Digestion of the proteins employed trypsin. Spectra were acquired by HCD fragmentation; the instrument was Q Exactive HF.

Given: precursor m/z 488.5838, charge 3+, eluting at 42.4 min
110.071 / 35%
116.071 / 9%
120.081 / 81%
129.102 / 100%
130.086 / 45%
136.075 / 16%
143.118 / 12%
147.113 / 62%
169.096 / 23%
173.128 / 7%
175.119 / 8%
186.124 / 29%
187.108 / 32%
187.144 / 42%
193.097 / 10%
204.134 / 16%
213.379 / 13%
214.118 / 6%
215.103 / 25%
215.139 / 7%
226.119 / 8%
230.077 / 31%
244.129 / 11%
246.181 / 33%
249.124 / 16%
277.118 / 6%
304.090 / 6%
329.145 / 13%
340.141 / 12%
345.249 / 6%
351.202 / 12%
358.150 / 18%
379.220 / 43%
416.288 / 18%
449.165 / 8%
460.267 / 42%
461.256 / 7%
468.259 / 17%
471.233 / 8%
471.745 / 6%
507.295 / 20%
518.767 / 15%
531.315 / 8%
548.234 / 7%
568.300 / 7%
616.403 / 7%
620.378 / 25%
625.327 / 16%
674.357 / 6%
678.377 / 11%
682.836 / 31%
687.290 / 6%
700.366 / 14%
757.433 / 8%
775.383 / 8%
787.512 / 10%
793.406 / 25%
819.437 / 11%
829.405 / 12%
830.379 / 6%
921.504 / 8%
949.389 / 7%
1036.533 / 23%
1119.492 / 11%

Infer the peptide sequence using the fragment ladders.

Precursor m/z 488.5838, charge 3+, neutral mass 1462.730 Da.

y series, C-terminal residue first, counted from water plus a proton (19.018):
y1 147.113: +128.095 = K
y2 246.181: +99.068 = V
y3 345.249: +99.068 = V
y4 416.288: +71.039 = A
y5 531.315: +115.027 = D
y6 678.377: +147.062 = F
y7 793.406: +115.029 = D
y8 921.504: +128.098 = K
y9 1036.533: +115.029 = D
From the end of the y ladder to the whole peptide (MH+): 427.20 = a stretch of undetermined residues

From the N-terminus, the b series, with one proton (1.007) as its origin:
b2 215.103: +214.096 = a gap that may be D + V (this step gives no order)
b3 329.145: +114.042 = N
b 1119.492: +790.347 = a stretch of undetermined residues
Taking water and the last b ion from MH+ leaves 326.23 = a stretch of undetermined residues

Joining the ladders at b 329.145 and y 1036.533: 99.07 = V

Combined: [214.096 Da]NVDKDFDAVVK. These steps give only the mass of each gap.

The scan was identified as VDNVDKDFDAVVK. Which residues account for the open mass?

VD weighs 214.095, for the gap of 214.096.
Total: 1462.730 Da calculated, 1462.730 Da from the precursor.

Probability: 99%
Annotation: 129.102: y1-H2O, 120.081: imm. F, 147.113: y1, 130.086: y1-NH3, 246.181: y2, 187.108: a2, 230.077: int. DN, 682.836: y12 2+, 186.124: int. NV-CO, 215.103: b2, 793.406: y7, 1036.533: y9, 416.288: y4, 625.327: y11 2+, 518.767: y9 2+, 329.145: b3, 1119.492: b10, 244.129: int. DK, 678.377: y6, 531.315: y5, 921.504: y8, 449.165: int. DFDA, 461.256: y8 2+, 568.300: y10 2+, 173.128: y3 2+, 214.118: int. NV, 345.249: y3